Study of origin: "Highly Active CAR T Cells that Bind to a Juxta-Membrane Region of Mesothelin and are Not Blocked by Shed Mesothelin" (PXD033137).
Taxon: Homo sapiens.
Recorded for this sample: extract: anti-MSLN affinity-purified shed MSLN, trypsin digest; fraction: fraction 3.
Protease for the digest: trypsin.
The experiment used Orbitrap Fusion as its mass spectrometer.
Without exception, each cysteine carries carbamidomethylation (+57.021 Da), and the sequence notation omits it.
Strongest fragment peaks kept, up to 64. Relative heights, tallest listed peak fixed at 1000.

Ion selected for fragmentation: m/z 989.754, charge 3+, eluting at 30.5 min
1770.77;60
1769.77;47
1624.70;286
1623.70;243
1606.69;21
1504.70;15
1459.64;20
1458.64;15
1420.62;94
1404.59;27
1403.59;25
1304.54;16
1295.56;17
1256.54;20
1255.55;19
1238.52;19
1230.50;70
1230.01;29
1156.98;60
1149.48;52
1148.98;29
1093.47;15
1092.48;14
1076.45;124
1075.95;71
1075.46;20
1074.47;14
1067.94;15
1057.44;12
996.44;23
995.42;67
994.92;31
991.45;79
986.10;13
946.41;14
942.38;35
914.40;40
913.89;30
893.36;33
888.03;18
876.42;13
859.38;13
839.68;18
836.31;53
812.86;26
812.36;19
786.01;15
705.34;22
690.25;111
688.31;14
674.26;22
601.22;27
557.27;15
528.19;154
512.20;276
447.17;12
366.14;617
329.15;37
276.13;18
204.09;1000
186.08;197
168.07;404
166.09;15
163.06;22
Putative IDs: no reliable match
Precursor neutral mass: 2966.240 Da